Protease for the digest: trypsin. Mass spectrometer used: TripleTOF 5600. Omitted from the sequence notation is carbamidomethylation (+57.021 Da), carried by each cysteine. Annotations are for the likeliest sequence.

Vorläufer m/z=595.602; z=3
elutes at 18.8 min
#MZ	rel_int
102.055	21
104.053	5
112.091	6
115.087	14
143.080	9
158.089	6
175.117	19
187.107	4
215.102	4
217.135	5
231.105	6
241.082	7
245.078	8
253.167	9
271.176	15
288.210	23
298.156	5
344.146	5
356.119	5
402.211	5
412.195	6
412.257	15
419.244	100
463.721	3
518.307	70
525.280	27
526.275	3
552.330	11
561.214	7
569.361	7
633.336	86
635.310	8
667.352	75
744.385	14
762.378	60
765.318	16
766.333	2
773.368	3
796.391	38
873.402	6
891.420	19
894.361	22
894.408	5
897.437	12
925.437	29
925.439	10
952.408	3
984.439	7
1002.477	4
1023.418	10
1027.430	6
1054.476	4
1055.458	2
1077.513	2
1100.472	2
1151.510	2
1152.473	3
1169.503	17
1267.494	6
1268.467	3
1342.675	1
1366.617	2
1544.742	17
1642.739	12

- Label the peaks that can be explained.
  y1 +R (175.12) | y3 +ML (419.24) | y4 +V (518.31) | y5 +D (633.34) | y6 +E (762.38) | y7 +E (891.42) | y13 (1642.74) | b2 +AA (143.08) | b7 (765.32) | b8 +E (894.36) | b9 +E (1023.42) | b10 +E (1152.47) | b11 +D (1267.49) | y2-17 (271.18) | y3-17 (402.21) | y6-18 (744.39) | y7-18 (873.40) | y13-98 (1544.74) | b6-98 (552.33) | b7-98 (667.35) | b8-98 (796.39) | b9-98 (925.44) | b10-98 (1054.48) | b11-98 (1169.50) | a2 (115.09) | int(DV-28) (187.11) | int(DV) (215.10) | int(DE) (245.08) | int(EDV) (344.15) | immonium E (102.06) | immonium M (104.05)

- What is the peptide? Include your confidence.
  AALRAS(+79.97)DEEEDVMLR - secure

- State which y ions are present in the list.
  y1, y3, y4, y5, y6, y7 and y13.

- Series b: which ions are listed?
  b2, b7, b8, b9, b10 and b11.